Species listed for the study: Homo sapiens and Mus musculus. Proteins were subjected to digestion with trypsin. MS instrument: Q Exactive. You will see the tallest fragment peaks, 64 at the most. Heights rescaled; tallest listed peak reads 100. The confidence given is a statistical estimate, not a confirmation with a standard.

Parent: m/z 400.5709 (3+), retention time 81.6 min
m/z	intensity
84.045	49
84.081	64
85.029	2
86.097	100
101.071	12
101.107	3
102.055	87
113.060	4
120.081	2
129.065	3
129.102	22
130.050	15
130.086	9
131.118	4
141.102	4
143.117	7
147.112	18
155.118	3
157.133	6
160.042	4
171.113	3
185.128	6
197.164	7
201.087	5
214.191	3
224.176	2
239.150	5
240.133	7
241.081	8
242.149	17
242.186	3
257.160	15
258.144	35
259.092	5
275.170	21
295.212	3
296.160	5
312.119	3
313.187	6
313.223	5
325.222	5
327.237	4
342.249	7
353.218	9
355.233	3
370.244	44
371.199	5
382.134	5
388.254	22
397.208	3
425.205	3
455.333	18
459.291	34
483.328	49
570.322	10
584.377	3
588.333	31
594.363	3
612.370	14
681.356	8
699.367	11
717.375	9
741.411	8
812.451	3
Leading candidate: KLAGLEEALQK
Confidence: 99%
Formula: C53H94N14O17; Calculated monoisotopic mass: 1198.6921 Da; Mass error: -1.1 ppm; Bonds covered: 9 of 10; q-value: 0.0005; Neutral mass: 1198.691 Da; Peptide ends: one end was not made by the enzyme
Peak assignments:
mz,ion
86.097,imm L/I
102.055,imm E
84.081,imm K-NH3
483.328,b5
84.045,imm E-H2O
370.244,b4
258.144,y2-NH3
459.291,y4
588.333,y5
129.102,y1-H2O
388.254,y3
275.170,y2
147.112,y1
455.333,a5
242.149,int LQ
257.160,y2-H2O
612.370,b6
101.071,imm Q
699.367,y6-H2O
570.322,y5-H2O
130.086,y1-NH3
717.375,y6
353.218,b4-NH3
741.411,b7
241.081,int EE-H2O
143.117,int GL-CO
342.249,a4
185.128,int LA
157.133,int LA-CO
313.187,int ALQ
201.087,int EA
313.223,b3
259.092,int EE
101.107,a1
242.186,b2
812.451,b8
129.065,int AG
295.212,b3-H2O
171.113,int GL
355.233,int LAGL
584.377,a6
214.191,a2
594.363,b6-H2O
224.176,b2-H2O